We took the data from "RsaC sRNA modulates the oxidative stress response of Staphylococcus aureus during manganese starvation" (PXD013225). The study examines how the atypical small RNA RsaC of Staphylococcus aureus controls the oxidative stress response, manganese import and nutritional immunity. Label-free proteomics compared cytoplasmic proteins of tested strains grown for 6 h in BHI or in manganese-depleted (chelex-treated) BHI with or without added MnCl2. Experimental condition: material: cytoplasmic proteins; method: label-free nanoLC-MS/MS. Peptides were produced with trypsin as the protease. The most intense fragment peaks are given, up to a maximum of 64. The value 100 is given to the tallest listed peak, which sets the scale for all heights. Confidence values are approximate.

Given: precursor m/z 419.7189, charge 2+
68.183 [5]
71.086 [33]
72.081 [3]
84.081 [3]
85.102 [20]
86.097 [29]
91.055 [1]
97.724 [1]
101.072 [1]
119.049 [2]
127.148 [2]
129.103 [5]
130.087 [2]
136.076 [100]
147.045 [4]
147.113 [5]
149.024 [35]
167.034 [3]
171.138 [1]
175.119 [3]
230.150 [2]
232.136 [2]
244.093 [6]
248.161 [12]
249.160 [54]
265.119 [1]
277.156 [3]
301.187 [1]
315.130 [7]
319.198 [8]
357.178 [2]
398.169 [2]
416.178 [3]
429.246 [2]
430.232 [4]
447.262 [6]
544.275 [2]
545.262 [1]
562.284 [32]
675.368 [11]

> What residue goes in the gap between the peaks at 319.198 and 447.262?
The observed gap, 128.064, agrees with the residue mass of glutamine (Q), 128.059.

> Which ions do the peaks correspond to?
- 84.08: immonium K-NH3
- 86.10: immonium L/I
- 101.07: immonium Q
- 129.10: y1-H2O
- 130.09: y1-NH3
- 136.08: immonium Y
- 147.11: y1
- 230.15: y2-H2O
- 244.09: int. DQ
- 248.16: y2
- 249.16: a2
- 277.16: b2
- 301.19: y3-H2O
- 315.13: int. DQA
- 319.20: y3
- 357.18: int. IDQ
- 416.18: int. DQAT
- 429.25: y4-H2O
- 430.23: y4-NH3
- 447.26: y4
- 544.28: y5-H2O
- 545.26: y5-NH3
- 562.28: y5
- 675.37: y6

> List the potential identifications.
YIDQATK
Confidence: firm, 99%

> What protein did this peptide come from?
Aminopeptidase P family protein (G0X02_12435, A0A6G4IWY2), residues 55 to 61 (other genes whose proteins hold it: 13).

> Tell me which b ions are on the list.
b2.

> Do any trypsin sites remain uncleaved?
No, none.